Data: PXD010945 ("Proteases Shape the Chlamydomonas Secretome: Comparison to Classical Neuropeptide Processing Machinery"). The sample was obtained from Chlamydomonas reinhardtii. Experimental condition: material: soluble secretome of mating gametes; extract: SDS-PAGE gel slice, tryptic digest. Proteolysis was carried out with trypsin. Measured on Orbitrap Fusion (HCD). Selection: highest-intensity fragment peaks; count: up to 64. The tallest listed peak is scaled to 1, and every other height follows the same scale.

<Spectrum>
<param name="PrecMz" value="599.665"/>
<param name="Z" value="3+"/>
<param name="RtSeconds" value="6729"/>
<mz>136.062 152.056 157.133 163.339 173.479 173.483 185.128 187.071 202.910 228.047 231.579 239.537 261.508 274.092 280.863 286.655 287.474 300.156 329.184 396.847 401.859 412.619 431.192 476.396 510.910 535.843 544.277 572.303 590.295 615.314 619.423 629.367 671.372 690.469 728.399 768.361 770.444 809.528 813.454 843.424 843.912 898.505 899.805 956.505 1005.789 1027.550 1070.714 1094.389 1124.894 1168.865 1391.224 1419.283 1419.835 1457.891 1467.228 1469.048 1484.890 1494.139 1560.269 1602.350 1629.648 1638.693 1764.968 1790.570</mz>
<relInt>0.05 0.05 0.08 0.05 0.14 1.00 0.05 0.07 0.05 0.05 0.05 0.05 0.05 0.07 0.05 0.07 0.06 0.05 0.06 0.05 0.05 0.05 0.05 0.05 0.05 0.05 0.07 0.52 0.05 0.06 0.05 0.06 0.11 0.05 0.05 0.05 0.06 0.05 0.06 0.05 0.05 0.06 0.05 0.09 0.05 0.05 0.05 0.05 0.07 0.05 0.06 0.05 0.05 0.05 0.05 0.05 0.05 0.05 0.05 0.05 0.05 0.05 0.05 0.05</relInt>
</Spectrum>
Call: IAPDAFLLGEVVPGN(deam)GVK
Conf.: 0.70
Other possibilities: -
Observed mass: 1795.973 Da
Ion assignments:
| m/z | ion |
|---|---|
| 572.303 | y_6 |
| 671.372 | y_7 |
| 956.505 | y_10 |
| 157.133 | a_2 |
| 544.277 | int PDAFL |
| 286.655 | y_6 2+ |
| 615.314 | b_6 |
| 770.444 | y_8 |
| 898.505 | b_9 |
| 728.399 | b_7 |
| 431.192 | int PDAF |
| 185.128 | b_2 |
| 300.156 | int LGE |
| 1027.550 | b_10 |